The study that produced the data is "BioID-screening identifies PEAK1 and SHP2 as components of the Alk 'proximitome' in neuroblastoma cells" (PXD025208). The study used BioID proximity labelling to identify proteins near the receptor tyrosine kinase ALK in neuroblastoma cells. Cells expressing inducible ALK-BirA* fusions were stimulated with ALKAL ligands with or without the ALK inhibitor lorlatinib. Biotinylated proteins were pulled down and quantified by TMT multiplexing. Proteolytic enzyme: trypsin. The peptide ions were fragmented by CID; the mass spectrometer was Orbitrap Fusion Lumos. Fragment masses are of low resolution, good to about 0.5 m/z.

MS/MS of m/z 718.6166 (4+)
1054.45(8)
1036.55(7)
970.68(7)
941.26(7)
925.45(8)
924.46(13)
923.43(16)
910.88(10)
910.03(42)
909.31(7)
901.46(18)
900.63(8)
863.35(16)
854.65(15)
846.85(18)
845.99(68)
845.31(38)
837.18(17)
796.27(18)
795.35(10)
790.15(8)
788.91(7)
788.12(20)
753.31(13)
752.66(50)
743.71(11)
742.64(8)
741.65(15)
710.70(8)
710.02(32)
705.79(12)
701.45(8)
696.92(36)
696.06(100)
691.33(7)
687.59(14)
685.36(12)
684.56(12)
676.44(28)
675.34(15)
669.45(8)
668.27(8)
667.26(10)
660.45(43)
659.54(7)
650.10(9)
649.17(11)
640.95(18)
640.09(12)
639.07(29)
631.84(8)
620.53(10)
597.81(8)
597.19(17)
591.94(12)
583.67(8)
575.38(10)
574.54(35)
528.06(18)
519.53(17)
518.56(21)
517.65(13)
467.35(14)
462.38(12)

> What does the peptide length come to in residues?
22 residues.

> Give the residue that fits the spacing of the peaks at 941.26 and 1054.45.
It works out to 113.19, which fits leucine or isoleucine (L/I) (residue mass 113.08).

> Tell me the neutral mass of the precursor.
Taking the proton mass 1.00728 off the m/z and then multiplying by 4 gives 2870.437 Da.

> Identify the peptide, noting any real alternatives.
EFASHLQQLQDALNELTEEHSK(tmtpro) - 99%

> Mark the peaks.
675.34 -> y3, 467.35 -> y5++, 574.54 -> y7++, 696.06 -> y9++, 752.66 -> y10++, 788.12 -> y11++, 845.31 -> y12++, 685.36 -> b6, 941.26 -> b8, 1054.45 -> b9, 528.06 -> b9++, 591.94 -> b10++, 741.65 -> b13++, 900.63 -> y13-H2O++, 667.26 -> b6-H2O, 795.35 -> b7-H2O, 923.43 -> b8-H2O, 1036.55 -> b9-H2O